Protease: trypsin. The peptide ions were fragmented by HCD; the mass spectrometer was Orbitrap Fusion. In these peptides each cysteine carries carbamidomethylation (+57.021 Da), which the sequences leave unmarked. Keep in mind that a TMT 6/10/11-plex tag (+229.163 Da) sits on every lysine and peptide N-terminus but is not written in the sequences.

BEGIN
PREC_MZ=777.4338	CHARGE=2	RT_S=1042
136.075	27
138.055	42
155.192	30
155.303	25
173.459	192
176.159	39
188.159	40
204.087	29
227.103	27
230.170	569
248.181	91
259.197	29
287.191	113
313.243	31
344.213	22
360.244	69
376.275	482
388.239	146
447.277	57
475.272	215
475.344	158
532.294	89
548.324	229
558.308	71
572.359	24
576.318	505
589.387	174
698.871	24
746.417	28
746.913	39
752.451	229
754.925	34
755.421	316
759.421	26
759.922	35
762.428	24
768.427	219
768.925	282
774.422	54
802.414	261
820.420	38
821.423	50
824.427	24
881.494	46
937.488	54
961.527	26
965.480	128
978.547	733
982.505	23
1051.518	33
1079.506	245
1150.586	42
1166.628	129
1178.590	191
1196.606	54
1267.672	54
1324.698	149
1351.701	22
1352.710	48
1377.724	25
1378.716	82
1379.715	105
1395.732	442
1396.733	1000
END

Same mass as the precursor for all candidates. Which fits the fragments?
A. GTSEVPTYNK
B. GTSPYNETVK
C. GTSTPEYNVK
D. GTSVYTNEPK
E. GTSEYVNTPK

Answer: C
Totals of matched b and y ions: 7 for A, 9 for B, 15 for C, 7 for D and 7 for E.

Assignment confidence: high
Fragment ions:
136.075,immonium Y
227.103,internal PE
230.170,cleaved tag
259.197,a1
287.191,b1
360.244,a2
376.275,y1
388.239,b2
447.277,a3
475.272,b3
475.344,y2
548.324,a4
558.308,b4-H2O
572.359,y3-NH3
576.318,b4
589.387,y3
752.451,y4
768.427,prec-H2O++
768.925,prec-NH3++
774.422,a6
802.414,b6
881.494,y5
937.488,a7
961.527,y6-NH3
965.480,b7
978.547,y6
1166.628,y8
1178.590,b9
1267.672,y9